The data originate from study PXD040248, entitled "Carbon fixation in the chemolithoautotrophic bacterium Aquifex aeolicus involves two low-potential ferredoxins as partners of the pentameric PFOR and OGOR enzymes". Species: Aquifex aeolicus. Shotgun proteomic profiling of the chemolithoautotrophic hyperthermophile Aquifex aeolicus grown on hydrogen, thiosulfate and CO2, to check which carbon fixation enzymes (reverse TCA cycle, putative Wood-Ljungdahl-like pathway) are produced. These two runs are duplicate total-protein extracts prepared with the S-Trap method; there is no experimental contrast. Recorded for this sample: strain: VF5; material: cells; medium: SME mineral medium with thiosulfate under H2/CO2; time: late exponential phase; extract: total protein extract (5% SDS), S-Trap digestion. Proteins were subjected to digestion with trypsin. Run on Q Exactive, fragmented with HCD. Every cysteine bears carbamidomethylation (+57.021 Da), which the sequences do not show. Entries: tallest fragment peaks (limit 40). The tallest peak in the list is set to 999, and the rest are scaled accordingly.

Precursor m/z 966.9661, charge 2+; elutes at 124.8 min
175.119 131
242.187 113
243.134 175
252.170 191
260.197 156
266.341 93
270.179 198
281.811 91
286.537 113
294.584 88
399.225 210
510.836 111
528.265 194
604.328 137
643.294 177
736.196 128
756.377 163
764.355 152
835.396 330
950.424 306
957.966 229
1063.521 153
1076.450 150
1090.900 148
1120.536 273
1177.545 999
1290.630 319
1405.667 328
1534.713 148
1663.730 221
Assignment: [Formyl]-KIEEDLGGLDACTNELK
Confidence: fairly confident, 90%
Calculated mass: 1931.9146 Da
Mass error: +1.6 ppm
Cleavages seen: 12 of 16
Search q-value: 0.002
Neutral mass: 1931.918 Da
Order not shown by the fragments: K1-I2, T13-E15, L16-K17
Interpreted peaks:
175.119 131 unknown
242.187 113 a2
243.134 175 int(IE)
252.170 191 b2-H2O
260.197 156 y2
266.341 93 unknown
270.179 198 b2
281.811 91 unknown
286.537 113 unknown
294.584 88 unknown
399.225 210 b3
510.836 111 unknown
528.265 194 b4
604.328 137 y5
643.294 177 b5
736.196 128 unknown
756.377 163 b6
764.355 152 y6
835.396 330 y7
950.424 306 y8
957.966 229 precursor-H2O++
1063.521 153 y9
1076.450 150 unknown
1090.900 148 unknown
1120.536 273 y10
1177.545 999 y11
1290.630 319 y12
1405.667 328 y13
1534.713 148 y14
1663.730 221 y15